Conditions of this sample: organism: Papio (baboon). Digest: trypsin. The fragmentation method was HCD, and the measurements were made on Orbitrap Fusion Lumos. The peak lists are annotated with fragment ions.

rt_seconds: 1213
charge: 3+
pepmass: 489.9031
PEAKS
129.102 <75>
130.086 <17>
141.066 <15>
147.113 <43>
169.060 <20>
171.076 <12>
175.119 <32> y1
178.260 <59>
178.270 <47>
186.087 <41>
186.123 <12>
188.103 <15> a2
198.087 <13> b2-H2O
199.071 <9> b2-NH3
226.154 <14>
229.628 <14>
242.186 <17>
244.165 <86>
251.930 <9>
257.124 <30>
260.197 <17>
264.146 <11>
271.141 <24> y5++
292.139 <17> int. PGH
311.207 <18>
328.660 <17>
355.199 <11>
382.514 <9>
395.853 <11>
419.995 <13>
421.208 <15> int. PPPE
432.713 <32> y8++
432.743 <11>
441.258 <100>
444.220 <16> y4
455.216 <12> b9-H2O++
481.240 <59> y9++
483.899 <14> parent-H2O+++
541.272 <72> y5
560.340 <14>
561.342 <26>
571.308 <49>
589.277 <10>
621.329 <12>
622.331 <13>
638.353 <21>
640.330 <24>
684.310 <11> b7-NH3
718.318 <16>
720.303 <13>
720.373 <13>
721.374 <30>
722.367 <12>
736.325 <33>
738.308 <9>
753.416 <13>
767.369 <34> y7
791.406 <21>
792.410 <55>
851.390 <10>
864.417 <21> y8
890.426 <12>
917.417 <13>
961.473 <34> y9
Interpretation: QSPGHPPPEPGPDR, probability 0.90
Chemical formula: C63H94N20O21
Monoisotopic mass: 1466.6902 Da
Backbone bonds with an ion: 6 of 13
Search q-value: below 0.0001
From protein: cAMP-dependent protein kinase type II-alpha regulatory subunit (PRKAR2A, A0A096N538)
Precursor neutral mass: 1466.687 Da
Likely interfering peptide: ANAC(cam)NSVIK/2 at m/z 488.75, with 147.113 (y1), 186.087 (b2), 257.124 (b3), 260.197 (y2), 560.340 (y5), 720.373 (y6), 791.406 (y7)